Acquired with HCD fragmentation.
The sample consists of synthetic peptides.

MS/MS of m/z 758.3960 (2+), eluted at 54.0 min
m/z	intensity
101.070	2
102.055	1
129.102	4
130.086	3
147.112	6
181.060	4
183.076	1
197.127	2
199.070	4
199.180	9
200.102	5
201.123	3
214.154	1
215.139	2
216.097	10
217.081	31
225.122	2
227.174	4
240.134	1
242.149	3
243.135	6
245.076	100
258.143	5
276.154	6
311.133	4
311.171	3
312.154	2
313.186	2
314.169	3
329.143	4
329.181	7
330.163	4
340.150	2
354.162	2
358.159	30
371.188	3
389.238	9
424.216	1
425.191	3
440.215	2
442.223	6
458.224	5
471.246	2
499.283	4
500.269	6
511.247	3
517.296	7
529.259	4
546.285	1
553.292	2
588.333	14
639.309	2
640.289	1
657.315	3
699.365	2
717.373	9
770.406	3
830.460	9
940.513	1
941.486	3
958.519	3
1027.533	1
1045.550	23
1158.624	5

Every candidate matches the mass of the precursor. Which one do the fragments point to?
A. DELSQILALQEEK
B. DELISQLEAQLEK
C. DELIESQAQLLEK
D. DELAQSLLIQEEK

B, namely DELISQLEAQLEK.

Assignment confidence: 99%
Annotated peaks:
245.076 → b2
217.081 → a2
358.159 → b3
1045.550 → y9
588.333 → y5
216.097 → int. SQ
717.373 → y6
830.460 → y7
389.238 → y3
199.180 → int. LI-CO
517.296 → y4
329.181 → int. ISQ
276.154 → y2
147.112 → y1
243.135 → int. EL
500.269 → y4-NH3
258.143 → y2-H2O
1158.624 → y10
200.102 → int. AQ
458.224 → int. SQLE
330.163 → a3
311.133 → int. EAQ-H2O
329.143 → int. EAQ
227.174 → int. LI
499.283 → y4-H2O
129.102 → y1-H2O
941.486 → y8-NH3
314.169 → int. LEA
958.519 → y8
130.086 → y1-NH3
311.171 → int. ISQ-H2O
371.188 → int. QLE
242.149 → int. QL
201.123 → int. IS
215.139 → int. EL-CO
471.246 → b4
101.070 → imm(Q)
313.186 → int. AQL
225.122 → int. EL-H2O
340.150 → b3-H2O
699.365 → y6-H2O
1027.533 → y9-H2O
940.513 → y8-H2O
214.154 → int. QL-CO
102.055 → imm(E)